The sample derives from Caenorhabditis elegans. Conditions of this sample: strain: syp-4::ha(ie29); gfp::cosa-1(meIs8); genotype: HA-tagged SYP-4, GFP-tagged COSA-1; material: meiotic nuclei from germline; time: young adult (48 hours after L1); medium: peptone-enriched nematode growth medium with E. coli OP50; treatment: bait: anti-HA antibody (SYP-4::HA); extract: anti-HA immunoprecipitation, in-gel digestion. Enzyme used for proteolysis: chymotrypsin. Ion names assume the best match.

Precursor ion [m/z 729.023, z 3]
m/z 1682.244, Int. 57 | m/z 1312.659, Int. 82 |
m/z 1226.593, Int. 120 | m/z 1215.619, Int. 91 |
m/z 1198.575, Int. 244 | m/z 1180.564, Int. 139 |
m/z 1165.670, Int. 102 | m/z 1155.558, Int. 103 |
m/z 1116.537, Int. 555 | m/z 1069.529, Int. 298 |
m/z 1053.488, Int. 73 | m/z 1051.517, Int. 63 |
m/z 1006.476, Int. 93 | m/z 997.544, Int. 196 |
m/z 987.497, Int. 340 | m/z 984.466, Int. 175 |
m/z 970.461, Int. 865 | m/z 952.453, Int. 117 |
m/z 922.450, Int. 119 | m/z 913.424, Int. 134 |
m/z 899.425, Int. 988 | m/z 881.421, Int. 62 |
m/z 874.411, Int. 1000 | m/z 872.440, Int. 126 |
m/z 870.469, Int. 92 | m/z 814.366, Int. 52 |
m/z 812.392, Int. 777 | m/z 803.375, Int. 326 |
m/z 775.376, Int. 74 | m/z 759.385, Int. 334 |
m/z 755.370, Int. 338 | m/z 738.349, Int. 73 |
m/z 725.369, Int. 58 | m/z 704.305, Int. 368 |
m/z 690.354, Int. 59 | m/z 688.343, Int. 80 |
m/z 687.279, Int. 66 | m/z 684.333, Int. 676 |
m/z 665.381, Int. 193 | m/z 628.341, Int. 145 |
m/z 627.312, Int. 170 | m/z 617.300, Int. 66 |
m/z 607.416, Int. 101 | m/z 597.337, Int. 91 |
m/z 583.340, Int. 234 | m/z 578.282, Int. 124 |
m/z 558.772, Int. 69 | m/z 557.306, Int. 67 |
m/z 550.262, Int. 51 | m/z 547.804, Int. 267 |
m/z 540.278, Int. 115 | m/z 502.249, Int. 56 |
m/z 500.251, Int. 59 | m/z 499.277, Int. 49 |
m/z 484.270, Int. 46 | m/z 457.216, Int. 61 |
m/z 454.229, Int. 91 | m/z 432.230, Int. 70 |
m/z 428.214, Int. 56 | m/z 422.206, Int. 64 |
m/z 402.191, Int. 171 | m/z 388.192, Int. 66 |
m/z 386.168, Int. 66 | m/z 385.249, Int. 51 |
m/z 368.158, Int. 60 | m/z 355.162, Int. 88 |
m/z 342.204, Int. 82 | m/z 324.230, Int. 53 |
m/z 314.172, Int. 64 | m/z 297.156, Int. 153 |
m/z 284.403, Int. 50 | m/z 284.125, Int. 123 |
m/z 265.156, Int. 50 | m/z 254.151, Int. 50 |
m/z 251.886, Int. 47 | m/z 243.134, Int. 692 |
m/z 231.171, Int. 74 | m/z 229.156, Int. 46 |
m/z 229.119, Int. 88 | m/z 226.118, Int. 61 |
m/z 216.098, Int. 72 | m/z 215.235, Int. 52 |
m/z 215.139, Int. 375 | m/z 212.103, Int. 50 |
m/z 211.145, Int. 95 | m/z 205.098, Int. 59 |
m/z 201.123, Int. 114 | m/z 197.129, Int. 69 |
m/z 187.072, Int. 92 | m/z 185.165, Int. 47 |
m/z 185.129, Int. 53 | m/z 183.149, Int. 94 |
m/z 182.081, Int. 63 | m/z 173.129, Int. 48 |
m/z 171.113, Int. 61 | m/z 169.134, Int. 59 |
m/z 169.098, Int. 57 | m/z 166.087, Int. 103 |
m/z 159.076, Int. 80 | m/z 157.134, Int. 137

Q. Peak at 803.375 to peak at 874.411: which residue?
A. The spacing of 71.036 matches alanine (A), whose residue mass is 71.037.

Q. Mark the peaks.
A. 157.134 internal-AI-CO, 159.076 internal-GT, 171.113 internal-VA, 182.081 y1, 185.129 internal-AI, 201.123 internal-EV-CO, 215.139 internal-IE-CO, 216.098 internal-TN, 229.119 internal-EV, 243.134 internal-IE, 314.172 internal-AIE, 342.204 internal-IEV, 402.191 b8++, 422.206 y3-NH3, 540.278 y4, 550.262 b11-NH3++, 558.772 b11++, 627.312 y5, 684.333 y6, 687.279 b7-NH3, 704.305 b7, 738.349 y7-NH3, 755.370 y7, 775.376 a8, 803.375 b8, 812.392 y8, 874.411 b9, 881.421 y9-H2O, 899.425 y9, 952.453 y10-H2O, 970.461 y10, 987.497 b10, 1051.517 y11-H2O, 1069.529 y11, 1116.537 b11, 1180.564 y12-H2O, 1198.575 y12

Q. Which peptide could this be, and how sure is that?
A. {"DMKGGTNVAIEVASGAGSTRTY": "99%"}